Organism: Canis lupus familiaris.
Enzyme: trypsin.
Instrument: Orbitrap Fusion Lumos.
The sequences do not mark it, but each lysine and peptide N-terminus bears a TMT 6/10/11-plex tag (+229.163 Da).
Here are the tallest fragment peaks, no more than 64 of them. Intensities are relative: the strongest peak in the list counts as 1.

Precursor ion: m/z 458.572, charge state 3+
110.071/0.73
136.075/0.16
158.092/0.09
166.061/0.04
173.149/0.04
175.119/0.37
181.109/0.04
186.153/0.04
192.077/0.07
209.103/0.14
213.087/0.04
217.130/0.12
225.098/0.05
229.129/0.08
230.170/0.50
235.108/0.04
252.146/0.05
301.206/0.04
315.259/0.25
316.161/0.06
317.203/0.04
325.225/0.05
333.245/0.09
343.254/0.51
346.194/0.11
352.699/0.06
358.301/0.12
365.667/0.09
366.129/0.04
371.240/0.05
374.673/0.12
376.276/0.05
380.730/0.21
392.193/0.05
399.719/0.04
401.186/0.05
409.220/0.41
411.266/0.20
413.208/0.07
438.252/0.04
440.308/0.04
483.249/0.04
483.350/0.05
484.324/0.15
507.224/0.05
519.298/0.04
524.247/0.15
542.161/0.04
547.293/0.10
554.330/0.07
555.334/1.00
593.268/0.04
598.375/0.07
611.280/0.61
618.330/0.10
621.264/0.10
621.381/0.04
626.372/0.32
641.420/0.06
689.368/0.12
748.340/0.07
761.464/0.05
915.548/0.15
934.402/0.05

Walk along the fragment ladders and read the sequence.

The precursor appears at m/z 458.572 with charge 3+; its neutral mass is 1372.694 Da.

y series (read from the C-terminus; start 19.018, water plus a proton):
y1 175.119: +156.101 = R
y3 409.220: +234.101 = possibly A + Y, or F + S, or H + P
y4 524.247: +115.027 = D
y5 611.280: +87.033 = S
y6 748.340: +137.060 = H
y? 934.402: +186.062 = possibly W, or A + D, or E + G
Subtracting the last y ion from MH+: 439.30 = possibly L/I + P, after taking off the terminal +229.16

b series, N-terminal end first, starting from the mass of a proton (1.007):
b1 343.254: +342.247 = L/I with the terminal +229.16
b2 440.308: +97.054 = P
b3 555.334: +115.026 = D
b4 626.372: +71.038 = A

These steps get as far as LPDAHSD(234.101 Da)R, leaving the gaps open. Each L may be isoleucine.

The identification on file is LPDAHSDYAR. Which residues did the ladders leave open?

YA weighs 234.100, for the gap of 234.101.
Its calculated mass is 1372.694 Da, and the precursor gives 1372.694.

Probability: 99%
Annotation: 175.12 y1 | 409.22 y3 | 524.25 y4 | 611.28 y5 | 748.34 y6 | 374.67 y6++ | 934.40 y8 | 343.25 b1 | 440.31 b2 | 555.33 b3 | 626.37 b4 | 483.25 b7++ | 158.09 y1-NH3 | 229.13 y2-NH3 | 392.19 y3-NH3 | 507.22 y4-NH3 | 593.27 y5-H2O | 365.67 y6-H2O++ | 401.19 y7-H2O++ | 315.26 a1 | 598.38 a4 | 181.11 int AH-CO | 209.10 int AH | 213.09 int PD | 225.10 int HS | 235.11 int YA | 366.13 int SDY | 110.07 immonium H | 136.08 immonium Y | 230.17 intact tag